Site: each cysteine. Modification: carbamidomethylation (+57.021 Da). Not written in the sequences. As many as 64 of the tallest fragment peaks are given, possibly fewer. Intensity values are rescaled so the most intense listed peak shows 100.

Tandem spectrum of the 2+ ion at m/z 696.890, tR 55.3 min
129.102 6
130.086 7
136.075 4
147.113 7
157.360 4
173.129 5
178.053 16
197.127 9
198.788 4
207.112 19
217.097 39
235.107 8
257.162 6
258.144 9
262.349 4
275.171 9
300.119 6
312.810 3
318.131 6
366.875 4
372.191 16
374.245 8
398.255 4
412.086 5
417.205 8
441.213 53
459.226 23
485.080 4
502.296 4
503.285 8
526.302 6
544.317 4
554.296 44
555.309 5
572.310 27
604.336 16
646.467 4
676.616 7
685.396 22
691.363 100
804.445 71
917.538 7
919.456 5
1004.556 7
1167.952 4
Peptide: QIFSLISTEVQK
Match confidence: almost certain, 99%
Formula: C63H105N15O20 | Intensity explained: 67% | Order not fixed by the main ion series: Q1-F3
Ion assignments: 129.102 -> y1-H2O, 130.086 -> y1-NH3, 147.113 -> y1, 207.112 -> FS-CO internal, 217.097 -> FS-H2O internal, 235.107 -> FS internal, 257.162 -> y2-H2O, 258.144 -> y2-NH3, 275.171 -> y2, 300.119 -> STE-H2O internal, 318.131 -> STE internal, 372.191 -> b3-NH3, 374.245 -> y3, 459.226 -> b4-NH3, 503.285 -> y4, 572.310 -> b5-NH3, 604.336 -> y5, 685.396 -> b6-NH3, 691.363 -> y6, 804.445 -> y7, 917.538 -> y8, 1004.556 -> y9

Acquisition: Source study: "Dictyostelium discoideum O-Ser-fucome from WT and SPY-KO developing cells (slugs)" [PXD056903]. The sample derives from Dictyostelium discoideum. Conditions of this sample: strain: AX3; genotype: wild type; treatment: immunoprecipitation with anti-O-Ser-fucose antibody; extract: anti-FOS immunoprecipitate. Peptides were produced with trypsin as the protease. Measured on Q Exactive Plus (HCD).